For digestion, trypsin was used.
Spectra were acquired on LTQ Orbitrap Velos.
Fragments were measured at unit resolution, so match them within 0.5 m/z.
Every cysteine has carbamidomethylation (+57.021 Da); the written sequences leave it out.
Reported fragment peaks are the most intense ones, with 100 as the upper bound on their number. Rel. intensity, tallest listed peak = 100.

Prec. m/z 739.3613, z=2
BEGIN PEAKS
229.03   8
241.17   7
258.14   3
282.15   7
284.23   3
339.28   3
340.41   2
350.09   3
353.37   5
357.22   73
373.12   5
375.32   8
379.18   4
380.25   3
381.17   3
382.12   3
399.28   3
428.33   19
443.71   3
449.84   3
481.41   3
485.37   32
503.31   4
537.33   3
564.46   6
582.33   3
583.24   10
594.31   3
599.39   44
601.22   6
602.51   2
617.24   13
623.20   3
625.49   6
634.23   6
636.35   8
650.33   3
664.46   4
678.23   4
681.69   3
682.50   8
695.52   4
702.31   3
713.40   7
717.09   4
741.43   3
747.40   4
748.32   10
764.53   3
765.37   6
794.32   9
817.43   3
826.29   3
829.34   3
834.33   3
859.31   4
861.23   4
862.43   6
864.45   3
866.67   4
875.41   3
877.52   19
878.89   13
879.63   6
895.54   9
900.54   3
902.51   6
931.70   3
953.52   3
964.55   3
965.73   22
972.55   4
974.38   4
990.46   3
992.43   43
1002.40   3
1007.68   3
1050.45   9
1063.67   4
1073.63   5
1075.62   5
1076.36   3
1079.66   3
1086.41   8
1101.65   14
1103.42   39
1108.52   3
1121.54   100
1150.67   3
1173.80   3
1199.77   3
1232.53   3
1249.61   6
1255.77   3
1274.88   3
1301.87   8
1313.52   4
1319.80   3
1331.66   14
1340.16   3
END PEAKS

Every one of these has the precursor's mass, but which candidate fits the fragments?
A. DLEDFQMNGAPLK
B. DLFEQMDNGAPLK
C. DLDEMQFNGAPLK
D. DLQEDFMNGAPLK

DLQEDFMNGAPLK, choice D. Matches among the b and y ions: 14 for A, 13 for B, 13 for C and 16 for D.

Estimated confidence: almost certain
Peak annotations:
m/z 1121.54: y10
m/z 357.22: b3 or y3
m/z 599.39: y6
m/z 992.43: y9
m/z 1103.42: b10-H2O
m/z 485.37: y5
m/z 877.52: y8
m/z 428.33: y4
m/z 1331.66: b12
m/z 748.32: b6
m/z 583.24: b5-H2O
m/z 1050.45: b9
m/z 229.03: b2
m/z 713.40: y7-NH3
m/z 601.22: b5
m/z 862.43: b7-NH3
m/z 1249.61: y11
m/z 582.33: y6-NH3